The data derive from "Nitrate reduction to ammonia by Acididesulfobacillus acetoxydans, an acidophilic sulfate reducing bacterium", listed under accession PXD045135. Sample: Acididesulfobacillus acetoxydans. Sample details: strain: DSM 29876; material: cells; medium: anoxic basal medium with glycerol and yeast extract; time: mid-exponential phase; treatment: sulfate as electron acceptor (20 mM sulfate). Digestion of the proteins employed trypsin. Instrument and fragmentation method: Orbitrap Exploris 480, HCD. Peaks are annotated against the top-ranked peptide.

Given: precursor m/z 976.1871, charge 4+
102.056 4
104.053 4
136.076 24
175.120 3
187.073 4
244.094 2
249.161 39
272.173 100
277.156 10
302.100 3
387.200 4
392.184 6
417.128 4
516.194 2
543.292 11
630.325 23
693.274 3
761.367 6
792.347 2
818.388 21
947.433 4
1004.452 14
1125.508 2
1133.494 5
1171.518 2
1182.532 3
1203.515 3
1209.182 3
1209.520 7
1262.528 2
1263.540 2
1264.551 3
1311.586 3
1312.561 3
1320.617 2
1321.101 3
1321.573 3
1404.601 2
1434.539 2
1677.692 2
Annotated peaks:
- 272.173: y2
- 249.161: a2
- 136.076: imm(Y)
- 630.325: y6
- 818.388: y8
- 1004.452: y10
- 543.292: y5
- 277.156: b2
- 761.367: y7
- 392.184: b3
- 1133.494: y11
- 104.053: imm(M)
- 387.200: y3
- 102.056: imm(E)
- 187.073: internal GE
- 417.128: internal DGED
- 947.433: y9
- 1264.551: y12+2i
- 302.100: internal DGE
- 175.120: y1
- 693.274: b6
- 1311.586: b23-18(2+)
- 1263.540: y12+i
- 792.347: b7
- 244.094: internal GEG
- 1262.528: y12
Ranking:
- LYDGEDVEGFNQKDLKDLMQEGDEEGEGMSGVDPR (prob. 0.90)
Elemental formula: C162H249N43O65S2
Mass error: +6.4 ppm
Bond coverage: 15 of 34
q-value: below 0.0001
Source protein: PrkA serine protein kinase C-terminal domain (DEACI_1900, A0A8S0XBH5)
Residues: 380-414
Neutral mass: 3900.719 Da
Order taken from the database: L1-Y2, G4-D6, E8-D23, G31-V32